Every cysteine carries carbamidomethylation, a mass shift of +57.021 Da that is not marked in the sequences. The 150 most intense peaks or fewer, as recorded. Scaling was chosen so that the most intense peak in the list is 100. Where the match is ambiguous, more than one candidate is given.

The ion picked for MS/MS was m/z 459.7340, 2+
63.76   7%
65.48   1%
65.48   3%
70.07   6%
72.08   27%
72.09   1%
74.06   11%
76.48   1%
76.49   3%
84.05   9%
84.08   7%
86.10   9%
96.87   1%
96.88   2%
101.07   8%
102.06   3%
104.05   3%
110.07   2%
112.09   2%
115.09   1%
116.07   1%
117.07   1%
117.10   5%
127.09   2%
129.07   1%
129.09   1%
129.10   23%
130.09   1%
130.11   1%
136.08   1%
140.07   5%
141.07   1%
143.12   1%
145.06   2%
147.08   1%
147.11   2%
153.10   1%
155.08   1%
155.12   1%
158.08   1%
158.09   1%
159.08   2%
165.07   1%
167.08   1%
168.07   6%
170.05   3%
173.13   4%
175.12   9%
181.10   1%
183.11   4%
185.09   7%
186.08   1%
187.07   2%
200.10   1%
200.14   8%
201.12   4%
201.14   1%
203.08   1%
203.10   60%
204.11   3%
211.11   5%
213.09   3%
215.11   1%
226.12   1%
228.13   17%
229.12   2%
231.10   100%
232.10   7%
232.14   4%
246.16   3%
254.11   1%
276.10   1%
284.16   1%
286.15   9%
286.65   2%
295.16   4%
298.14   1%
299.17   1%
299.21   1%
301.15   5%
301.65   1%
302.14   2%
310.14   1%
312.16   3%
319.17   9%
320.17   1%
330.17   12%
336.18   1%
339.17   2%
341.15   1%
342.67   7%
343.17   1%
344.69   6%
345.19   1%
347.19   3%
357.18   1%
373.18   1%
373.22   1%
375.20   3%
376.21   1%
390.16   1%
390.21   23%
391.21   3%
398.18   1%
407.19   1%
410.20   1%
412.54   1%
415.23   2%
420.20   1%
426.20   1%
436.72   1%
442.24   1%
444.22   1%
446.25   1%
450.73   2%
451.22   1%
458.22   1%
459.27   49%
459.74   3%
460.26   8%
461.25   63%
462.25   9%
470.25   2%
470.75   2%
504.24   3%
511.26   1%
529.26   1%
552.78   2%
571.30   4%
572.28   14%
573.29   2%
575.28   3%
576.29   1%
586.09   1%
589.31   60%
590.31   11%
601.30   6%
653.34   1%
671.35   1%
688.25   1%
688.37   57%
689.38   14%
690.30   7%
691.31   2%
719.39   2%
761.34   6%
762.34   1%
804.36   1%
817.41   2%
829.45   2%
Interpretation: TEVQAASGR (confident, 99%)
Matched intensity: 62%
Backbone bonds with an ion: 7 of 8
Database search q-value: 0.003
Neutral mass: 917.453 Da
Cleavage: one end was not made by the enzyme
Stretches of unproven order: Q4-A5
Marked peaks: 231.10 b2 | 203.10 a2 | 589.31 y6 | 688.37 y7 | 72.08 imm. V | 390.21 y4 | 228.13 int. VQ | 572.28 y6-17 | 689.38 y7 13C | 330.17 b3 | 74.06 a1 | 590.31 y6 13C | 319.17 y3 | 175.12 y1 | 84.05 imm. E-18 | 286.15 y6-18(2+) | 101.07 imm. Q | 200.14 int. VQ-28 | 232.10 b2 13C | 344.69 y7(2+) | 211.11 int. EV-18 | 232.14 y2 | 201.12 int. EV-28 | 571.30 y6-18 | 295.16 y6(2+) | 213.09 b2-18 | 204.11 a2 13C | 312.16 b3-18 | 102.06 imm. E | 391.21 y4 13C | 459.74 prec(2+) | 229.12 int. EV | 450.73 prec-18(2+) | 302.14 y3-17 | 817.41 y8 | 159.08 int. AS | 339.17 int. EVQ-18 | 145.06 int. SG | 573.29 y6-17 13C | 112.09 imm. R-17 | 671.35 y7-17 | 299.17 int. VQA | 201.14 int. VQ-28 13C | 444.22 y5-17 | 200.10 int. QA | 373.18 y4-17 | 529.26 b5 | 336.18 y7-17(2+) | 215.11 y2-17 | 158.09 y1-17 | 117.07 int. SG-28 | 451.22 prec-17(2+) | 357.18 int. EVQ | 511.26 b5-18 | 320.17 y3 13C | 345.19 y7(2+) 13C | 141.07 int. AS-18

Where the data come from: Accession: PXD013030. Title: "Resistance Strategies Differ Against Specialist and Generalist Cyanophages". Experimental condition: organism: Synechococcus; treatment: cyanophage infection. Proteins were cut into peptides with trypsin. Fragmentation: HCD; instrument: Q Exactive.